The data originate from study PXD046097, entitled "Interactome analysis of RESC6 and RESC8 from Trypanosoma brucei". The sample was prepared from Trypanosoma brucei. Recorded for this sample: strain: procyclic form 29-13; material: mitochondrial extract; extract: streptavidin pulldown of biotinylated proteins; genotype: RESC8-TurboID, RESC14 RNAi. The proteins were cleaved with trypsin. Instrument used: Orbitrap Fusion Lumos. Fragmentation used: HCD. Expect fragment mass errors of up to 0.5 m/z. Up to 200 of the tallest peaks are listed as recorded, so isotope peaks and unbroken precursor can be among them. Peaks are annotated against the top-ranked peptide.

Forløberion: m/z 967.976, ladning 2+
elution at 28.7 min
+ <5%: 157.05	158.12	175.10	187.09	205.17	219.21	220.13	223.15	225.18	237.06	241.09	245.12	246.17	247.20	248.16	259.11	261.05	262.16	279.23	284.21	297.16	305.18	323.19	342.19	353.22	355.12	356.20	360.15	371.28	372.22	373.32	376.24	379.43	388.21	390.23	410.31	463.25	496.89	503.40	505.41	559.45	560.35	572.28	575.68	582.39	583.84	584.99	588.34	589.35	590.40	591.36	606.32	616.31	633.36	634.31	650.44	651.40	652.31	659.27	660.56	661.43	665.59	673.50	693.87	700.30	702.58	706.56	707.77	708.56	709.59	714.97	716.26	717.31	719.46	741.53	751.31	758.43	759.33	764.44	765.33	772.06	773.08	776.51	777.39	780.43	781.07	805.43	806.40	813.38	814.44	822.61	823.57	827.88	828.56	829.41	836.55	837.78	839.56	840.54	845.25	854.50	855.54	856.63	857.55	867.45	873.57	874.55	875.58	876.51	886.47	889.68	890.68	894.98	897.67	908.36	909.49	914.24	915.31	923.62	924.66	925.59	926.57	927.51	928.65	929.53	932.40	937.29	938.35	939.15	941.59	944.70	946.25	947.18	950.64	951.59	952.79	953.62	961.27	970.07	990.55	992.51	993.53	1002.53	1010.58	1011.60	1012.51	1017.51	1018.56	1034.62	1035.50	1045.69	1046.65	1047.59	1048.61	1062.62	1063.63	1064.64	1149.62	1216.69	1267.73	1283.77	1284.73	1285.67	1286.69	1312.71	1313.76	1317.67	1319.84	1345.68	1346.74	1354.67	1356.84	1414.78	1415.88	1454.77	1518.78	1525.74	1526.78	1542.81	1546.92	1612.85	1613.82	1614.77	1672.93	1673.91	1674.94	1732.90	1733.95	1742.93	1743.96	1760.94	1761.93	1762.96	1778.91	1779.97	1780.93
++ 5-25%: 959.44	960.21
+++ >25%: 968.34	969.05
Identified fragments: 175.10 y1, 262.16 y2, 390.23 y3, 503.40 y4, 590.40 y5, 719.46 y6, 776.51 y7, 873.57 y8, 1010.58 y9, 583.84 y10++, 665.59 y11++, 716.26 y12++, 780.43 y13++, 247.20 b2, 376.24 b3, 505.41 b4, 606.32 b5, 925.59 b7, 1062.62 b8, 1216.69 b10, 1345.68 b11, 1673.91 b14, 1760.94 b15, 158.12 y1-NH3, 758.43 y7-H2O, 855.54 y8-H2O, 1149.62 y10-NH3, 1312.71 y11-NH3, 1542.81 y13-NH3, 588.34 b5-H2O, 1414.78 b12-H2O, 1742.93 b15-H2O, 219.21 a2, 741.53 a6, 1034.62 a8, 959.44 precursor-H2O++, 591.36 y5 iso1, 777.39 y7 iso1, 874.55 y8 iso1, 926.57 b7 iso1, 1011.60 y9 iso1, 1063.63 b8 iso1, 1415.88 b12-H2O iso1, 1674.94 b14 iso1, 1743.96 b15-H2O iso1
Candidate sequences:
1. FVEETYRHPGESLQSR, probability 0.99
Modifications: none | Explained intensity: 19% | Bonds covered: 14 of 15 | Protein match: Uncharacterized protein (Tb09.160.4750, Q38ET1) | Residues: 549-564 | Taxon: Trypanosoma brucei